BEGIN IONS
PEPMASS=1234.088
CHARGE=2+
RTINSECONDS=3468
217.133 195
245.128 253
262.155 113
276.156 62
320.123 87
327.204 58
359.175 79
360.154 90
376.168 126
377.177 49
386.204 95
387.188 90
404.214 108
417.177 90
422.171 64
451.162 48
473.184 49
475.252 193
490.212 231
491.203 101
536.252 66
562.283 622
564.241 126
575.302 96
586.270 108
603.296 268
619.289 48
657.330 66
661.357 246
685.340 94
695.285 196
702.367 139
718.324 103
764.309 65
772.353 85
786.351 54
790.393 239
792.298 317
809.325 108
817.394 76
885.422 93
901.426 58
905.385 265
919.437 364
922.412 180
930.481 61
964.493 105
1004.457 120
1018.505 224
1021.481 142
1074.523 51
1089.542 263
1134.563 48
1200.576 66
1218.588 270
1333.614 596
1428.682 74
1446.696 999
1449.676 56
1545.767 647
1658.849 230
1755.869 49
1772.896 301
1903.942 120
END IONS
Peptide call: GFDPFMNLVLDEAVEEVSAQEK
P(correct): 99%
Modified residues: none | Theoretical neutral mass: 2466.1625 Da | Matched intensity: 86% | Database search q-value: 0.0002 | Neutral mass: 2466.161 Da
Assigned peaks: 217.13 int(PF-CO), 245.13 int(PF), 276.16 y2, 320.12 b3, 327.20 int(NLV), 359.18 int(MNL), 360.15 int(FDP), 376.17 int(PFM), 386.20 y3-H2O, 387.19 y3-NH3, 404.21 y3, 417.18 b4, 475.25 y4, 490.21 int(PFMN), 536.25 a5, 562.28 y5, 564.24 b5, 603.30 int(PFMNL), 661.36 y6, 695.29 b6, 702.37 int(PFMNLV), 790.39 y7, 792.30 b7-NH3, 809.33 b7, 901.43 y8-H2O, 905.39 b8-NH3, 919.44 y8, 922.41 b8, 1004.46 b9-NH3, 1018.51 y9, 1021.48 b9, 1074.52 y19(2+), 1089.54 y10, 1134.56 b10, 1200.58 y11-H2O, 1218.59 y11, 1333.61 y12, 1428.68 y13-H2O, 1446.70 y13, 1449.68 b13, 1545.77 y14, 1658.85 y15, 1755.87 y16-NH3, 1772.90 y16, 1903.94 y17

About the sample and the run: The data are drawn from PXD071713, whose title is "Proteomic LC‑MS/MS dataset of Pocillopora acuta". Taxonomy: Pocillopora acuta. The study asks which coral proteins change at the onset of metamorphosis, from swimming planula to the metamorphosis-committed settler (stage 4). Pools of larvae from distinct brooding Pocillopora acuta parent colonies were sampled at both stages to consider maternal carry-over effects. Sample details: material: whole larvae (pool of 10); time: stage 4 settler. The proteins underwent trypsin digestion. These are HCD spectra acquired on Q Exactive HF.